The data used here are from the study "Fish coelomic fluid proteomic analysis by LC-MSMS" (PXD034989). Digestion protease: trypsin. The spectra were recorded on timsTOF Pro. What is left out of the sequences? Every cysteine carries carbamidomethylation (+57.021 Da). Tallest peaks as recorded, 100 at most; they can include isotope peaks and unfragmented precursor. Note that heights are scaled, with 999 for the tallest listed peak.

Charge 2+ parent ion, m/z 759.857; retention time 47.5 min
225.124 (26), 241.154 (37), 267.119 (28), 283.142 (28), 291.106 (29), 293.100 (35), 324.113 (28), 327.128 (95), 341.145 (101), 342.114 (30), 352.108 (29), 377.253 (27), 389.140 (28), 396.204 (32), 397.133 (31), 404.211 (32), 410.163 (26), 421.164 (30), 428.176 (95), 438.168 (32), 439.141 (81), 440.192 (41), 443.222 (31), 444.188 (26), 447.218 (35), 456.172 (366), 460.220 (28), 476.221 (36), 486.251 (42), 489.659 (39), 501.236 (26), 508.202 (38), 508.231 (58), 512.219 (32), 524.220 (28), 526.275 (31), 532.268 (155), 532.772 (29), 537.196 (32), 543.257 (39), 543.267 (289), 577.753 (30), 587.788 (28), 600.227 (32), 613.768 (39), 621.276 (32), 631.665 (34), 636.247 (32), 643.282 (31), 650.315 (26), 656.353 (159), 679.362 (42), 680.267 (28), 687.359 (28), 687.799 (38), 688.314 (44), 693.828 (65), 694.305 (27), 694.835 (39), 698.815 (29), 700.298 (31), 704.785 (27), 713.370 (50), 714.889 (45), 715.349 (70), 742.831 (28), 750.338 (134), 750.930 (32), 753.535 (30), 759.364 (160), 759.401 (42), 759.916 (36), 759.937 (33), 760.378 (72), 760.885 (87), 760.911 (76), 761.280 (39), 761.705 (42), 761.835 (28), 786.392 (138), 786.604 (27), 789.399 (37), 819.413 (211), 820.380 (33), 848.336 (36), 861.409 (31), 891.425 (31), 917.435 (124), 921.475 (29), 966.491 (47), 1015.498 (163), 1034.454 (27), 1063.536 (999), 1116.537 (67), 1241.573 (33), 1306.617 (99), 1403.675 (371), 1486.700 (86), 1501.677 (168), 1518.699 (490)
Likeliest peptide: DPNEPFYIGHAMK
Confidence: 99%
Modifications: none
Theoretical neutral mass: 1517.6973 Da
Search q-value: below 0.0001
Precursor neutral mass: 1517.699 Da
Order not fixed by the main ion series: H10-A11, M12-K13
What each peak is:
| m/z | ion |
|---|---|
| 327.13 | b3 |
| 341.15 | PNE internal |
| 428.18 | a4 |
| 438.17 | b4-H2O |
| 439.14 | b4-NH3 |
| 456.17 | b4 |
| 486.25 | y4 |
| 532.27 | y9^2 |
| 532.77 | y9^2 iso1 |
| 543.27 | y5 |
| 587.79 | y10-H2O^2 |
| 621.28 | b11^2 |
| 656.35 | y6 |
| 693.83 | y12-NH3^2 |
| 700.30 | b6 |
| 715.35 | PFYIGH internal |
| 819.41 | y7 |
| 966.49 | y8 |
| 1063.54 | y9 |
| 1241.57 | b11 |
| 1306.62 | y11 |
| 1403.68 | y12 |
| 1518.70 | p |